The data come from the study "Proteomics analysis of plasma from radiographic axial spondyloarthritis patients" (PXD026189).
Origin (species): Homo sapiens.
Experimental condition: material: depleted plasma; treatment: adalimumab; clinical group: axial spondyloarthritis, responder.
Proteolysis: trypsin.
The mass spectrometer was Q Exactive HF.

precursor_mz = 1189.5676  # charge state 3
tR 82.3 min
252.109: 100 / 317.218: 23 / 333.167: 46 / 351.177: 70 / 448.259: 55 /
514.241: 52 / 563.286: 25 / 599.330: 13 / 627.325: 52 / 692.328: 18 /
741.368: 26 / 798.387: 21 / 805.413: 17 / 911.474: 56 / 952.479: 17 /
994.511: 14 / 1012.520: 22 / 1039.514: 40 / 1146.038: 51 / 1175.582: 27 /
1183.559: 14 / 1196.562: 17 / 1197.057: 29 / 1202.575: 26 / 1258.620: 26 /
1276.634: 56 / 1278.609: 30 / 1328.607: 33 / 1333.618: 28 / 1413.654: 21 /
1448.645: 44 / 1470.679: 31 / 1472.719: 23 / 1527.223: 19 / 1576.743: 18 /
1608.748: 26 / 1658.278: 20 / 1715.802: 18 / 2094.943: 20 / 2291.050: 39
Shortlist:
- HNVYINGITYTPVSSTNEKDMYSFLEDMGLK	firm
Formula: C158H240N38O52S2; Monoisotopic mass: 3565.6745 Da; Mass error: +1.8 ppm; Bonds covered: 22 of 30; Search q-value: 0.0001; Observed mass: 3565.681 Da
What each peak is: 252.109 b2, 317.218 y3, 333.167 b3-H2O, 351.177 b3, 448.259 y4, 514.241 b4, 563.286 y5, 599.330 a5, 627.325 b5, 692.328 y6, 741.368 b6, 798.387 b7, 805.413 y7, 911.474 b8, 952.479 y8, 994.511 b9-H2O, 1012.520 b9, 1039.514 y9, 1146.038 y20++, 1175.582 b10, 1183.559 parent-H2O+++, 1196.562 y21++, 1197.057 y21++ M+1, 1202.575 y10, 1258.620 b11-H2O, 1276.634 b11, 1328.607 y23++, 1333.618 y11, 1413.654 y25++, 1448.645 y12, 1470.679 y26++, 1527.223 y27++, 1576.743 y13, 1608.748 y28++, 1658.278 y29++, 2094.943 y18, 2291.050 y20